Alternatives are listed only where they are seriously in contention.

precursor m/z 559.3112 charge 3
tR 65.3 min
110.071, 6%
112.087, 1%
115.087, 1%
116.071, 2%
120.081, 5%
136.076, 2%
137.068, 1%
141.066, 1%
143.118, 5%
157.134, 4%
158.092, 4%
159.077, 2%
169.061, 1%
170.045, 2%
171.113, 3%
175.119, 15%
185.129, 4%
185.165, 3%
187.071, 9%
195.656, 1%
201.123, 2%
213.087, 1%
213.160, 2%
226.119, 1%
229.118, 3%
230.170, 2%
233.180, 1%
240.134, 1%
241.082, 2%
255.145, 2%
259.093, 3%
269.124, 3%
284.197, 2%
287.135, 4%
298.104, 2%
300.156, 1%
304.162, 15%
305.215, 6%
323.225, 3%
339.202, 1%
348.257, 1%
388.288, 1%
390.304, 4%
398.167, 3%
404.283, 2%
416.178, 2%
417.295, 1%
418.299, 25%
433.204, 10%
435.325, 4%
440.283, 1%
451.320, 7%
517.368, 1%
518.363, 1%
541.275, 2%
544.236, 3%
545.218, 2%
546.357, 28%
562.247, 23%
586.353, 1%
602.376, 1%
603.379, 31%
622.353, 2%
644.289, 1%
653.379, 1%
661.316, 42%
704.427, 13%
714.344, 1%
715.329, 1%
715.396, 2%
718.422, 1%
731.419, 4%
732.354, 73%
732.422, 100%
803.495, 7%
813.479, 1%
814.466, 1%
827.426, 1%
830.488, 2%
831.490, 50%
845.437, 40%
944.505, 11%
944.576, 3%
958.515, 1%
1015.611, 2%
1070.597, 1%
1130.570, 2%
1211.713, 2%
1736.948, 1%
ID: (+304.21)-LQGEVLAVEEER, 99%
Elemental formula: C66[13C]7H123N17[15N]2O25
Share of listed intensity explained: 88%
Backbone bonds with an ion: 11 of 11
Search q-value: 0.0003
Taxon: Rattus norvegicus
Measured neutral mass: 1674.912 Da
Residues whose order the peaks leave open: none
Explained peaks: y1 at 175.119 | y2 at 304.162 | y3 at 433.204 | y4 at 562.247 | y5 at 661.316 | y6 at 732.354 | y7 at 845.437 | y8 at 944.505 | y10 at 1130.570 | b1 at 418.299 | b2 at 546.357 | b3 at 603.379 | b4 at 732.422 | b5 at 831.490 | b6 at 944.576 | b7 at 1015.611 | y1-NH3 at 158.092 | y2-NH3 at 287.135 | y3-NH3 at 416.178 | y4-H2O at 544.236 | y4-NH3 at 545.218 | y5-NH3 at 644.289 | y6-H2O at 714.344 | y6-NH3 at 715.329 | y7-H2O at 827.426 | b3-NH3 at 586.353 | b4-NH3 at 715.396 | b5-H2O at 813.479 | b5-NH3 at 814.466 | a1 at 390.304 | a2 at 518.363 | a4 at 704.427 | a5 at 803.495 | internal-AV-CO at 143.118 | internal-LA-CO at 157.134 | internal-GE-CO at 159.077 | internal-GE-H2O at 169.061 | internal-AV at 171.113 | internal-LA at 185.129 | internal-VL-CO at 185.165 | internal-GE at 187.071 | internal-EV-CO at 201.123 | internal-VL at 213.160 | internal-EV at 229.118 | internal-EE-H2O at 241.082 | internal-EE at 259.093 | internal-VLA at 284.197 | internal-AVE at 300.156 | imm R-NH3 at 112.087 | whole tag at 305.215

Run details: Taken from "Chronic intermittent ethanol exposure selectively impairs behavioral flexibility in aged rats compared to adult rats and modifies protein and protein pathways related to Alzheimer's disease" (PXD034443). Sample: Rattus norvegicus. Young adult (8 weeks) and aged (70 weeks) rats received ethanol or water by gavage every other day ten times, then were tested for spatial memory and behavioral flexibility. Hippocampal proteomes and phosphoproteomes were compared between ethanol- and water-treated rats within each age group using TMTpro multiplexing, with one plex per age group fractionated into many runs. The sample: material: hippocampus; time: aged (70 weeks old at start); tmt mix: ethanol gavage and water gavage rats; fraction: 13. Digested with trypsin. Recorded on Q Exactive HF.